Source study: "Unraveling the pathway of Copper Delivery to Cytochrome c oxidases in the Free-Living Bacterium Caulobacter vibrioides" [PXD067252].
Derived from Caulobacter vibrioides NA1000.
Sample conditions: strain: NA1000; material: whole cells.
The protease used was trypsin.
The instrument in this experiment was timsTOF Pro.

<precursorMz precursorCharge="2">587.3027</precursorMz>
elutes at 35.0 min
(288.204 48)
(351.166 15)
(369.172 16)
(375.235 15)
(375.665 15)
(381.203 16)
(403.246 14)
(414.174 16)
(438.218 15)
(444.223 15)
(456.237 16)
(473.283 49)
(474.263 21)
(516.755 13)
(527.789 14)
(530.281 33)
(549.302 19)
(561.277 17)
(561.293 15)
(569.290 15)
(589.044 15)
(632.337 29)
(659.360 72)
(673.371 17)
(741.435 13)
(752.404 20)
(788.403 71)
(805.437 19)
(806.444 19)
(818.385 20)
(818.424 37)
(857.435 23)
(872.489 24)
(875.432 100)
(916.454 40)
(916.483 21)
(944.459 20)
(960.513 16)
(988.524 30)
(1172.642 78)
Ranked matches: {"ANLSEWANIR": 0.99}
Modified residues: none
Error: -2.5 ppm
Share of listed intensity explained: 39%
Bonds covered: 6 of 9
Source protein: Enantioselective peptide amidase (CCNA_02558, A0A0H3C9E2)
Position in protein: 156-165
Precursor neutral mass: 1172.591 Da
Residues whose order the peaks leave open: A1-N2, A7-N8, I9-R10
What each peak is: y7 = 875.432; y5 = 659.360; y6 = 788.403; y4 = 473.283; y2 = 288.204; y8 = 988.524; y7-H2O = 857.435; b4-NH3 = 369.172; y7++ = 438.218